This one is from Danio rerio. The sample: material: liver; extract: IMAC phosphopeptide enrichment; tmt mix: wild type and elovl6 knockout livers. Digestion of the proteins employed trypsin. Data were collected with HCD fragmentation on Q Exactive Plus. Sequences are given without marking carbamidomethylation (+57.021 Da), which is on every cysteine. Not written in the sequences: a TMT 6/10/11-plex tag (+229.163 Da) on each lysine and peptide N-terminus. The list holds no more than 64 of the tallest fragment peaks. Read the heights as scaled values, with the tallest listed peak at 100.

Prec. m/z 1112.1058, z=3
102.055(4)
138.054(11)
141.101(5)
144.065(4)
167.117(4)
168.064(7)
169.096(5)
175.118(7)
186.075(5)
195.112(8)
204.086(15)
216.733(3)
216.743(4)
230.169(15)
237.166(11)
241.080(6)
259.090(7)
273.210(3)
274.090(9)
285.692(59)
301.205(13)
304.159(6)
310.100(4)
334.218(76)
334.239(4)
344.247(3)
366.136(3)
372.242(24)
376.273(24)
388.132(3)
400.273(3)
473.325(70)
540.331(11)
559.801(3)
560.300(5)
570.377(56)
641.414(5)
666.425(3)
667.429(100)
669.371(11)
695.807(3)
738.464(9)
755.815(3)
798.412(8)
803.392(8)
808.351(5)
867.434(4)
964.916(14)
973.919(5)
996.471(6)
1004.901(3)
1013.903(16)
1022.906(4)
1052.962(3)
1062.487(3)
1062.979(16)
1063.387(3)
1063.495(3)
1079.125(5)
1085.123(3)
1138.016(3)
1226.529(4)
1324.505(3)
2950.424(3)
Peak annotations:
  376.273 y1 +K
  473.325 y2 +P
  237.166 y2^2
  570.377 y3 +P
  285.692 y3^2
  667.429 y4 +P
  334.218 y4^2
  738.464 y5 +A
  301.205 b1 +A
  372.242 b2 +A
  540.331 b4 +PA
  669.371 b5 +E
  798.412 b6 +E
  1324.505 b10
  867.434 b7-H3PO4
  996.471 b8-H3PO4
  1226.529 b10-H3PO4
  273.210 a1
  344.247 a2
  141.101 internal AP-CO
  167.117 internal PP-CO
  169.096 internal AP
  195.112 internal PP
  241.080 internal EE-H2O
  259.090 internal EE
  388.132 internal EEE
  102.055 imm E
  230.169 whole tag
What it could be: {"AAPAEES[+79.9663]EDDDDDDES[+79.9663]EEEEAPPPK": "almost certain"}
PTMs: phosphorylation on S7 and phosphorylation on S16
Elemental formula: C124[13C]8H200N28[15N]2O66P2
Theoretical neutral mass: 3333.2900 Da
Matched intensity: 73%
Bond coverage: 11 of 24
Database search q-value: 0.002
Source protein: Nucleolin (ncl, B8JLQ3)
Measured neutral mass: 3333.296 Da
Order not shown by the fragments: P3-A4, S7-D10, D11-E20